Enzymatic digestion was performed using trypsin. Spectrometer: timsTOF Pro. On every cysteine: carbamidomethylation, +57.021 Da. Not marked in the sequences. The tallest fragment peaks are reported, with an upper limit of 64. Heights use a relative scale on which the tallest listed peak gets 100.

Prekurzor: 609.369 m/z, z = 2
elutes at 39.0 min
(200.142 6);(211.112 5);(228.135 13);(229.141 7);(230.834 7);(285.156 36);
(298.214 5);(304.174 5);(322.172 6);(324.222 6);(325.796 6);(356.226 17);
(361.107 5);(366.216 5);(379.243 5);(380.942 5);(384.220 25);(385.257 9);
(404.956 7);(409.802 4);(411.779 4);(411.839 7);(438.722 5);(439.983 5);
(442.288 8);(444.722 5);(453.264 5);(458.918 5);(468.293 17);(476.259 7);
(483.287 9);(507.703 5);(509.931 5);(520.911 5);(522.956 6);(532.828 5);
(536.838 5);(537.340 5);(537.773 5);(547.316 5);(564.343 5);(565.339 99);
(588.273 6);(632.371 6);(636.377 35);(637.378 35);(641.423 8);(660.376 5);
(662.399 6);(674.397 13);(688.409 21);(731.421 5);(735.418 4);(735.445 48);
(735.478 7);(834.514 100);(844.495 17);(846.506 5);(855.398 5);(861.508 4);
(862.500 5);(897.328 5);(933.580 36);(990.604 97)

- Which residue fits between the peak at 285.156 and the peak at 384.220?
  The difference is 99.064, which corresponds to valine (V), residue mass 99.068.

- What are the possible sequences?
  {"NLGVVVAPHALK": "99%"}

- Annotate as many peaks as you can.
  y8 834.514, y5 565.339, y10 990.604, y7 735.445, y9 933.580, b3 285.156, y6 636.377, b4 384.220, y4 468.293, a4 356.226, b2 228.135, b5 483.287, a2 200.142, b6-H2O 564.343, b4-H2O 366.216

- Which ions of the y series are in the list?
  y4, y5, y6, y7, y8, y9 and y10.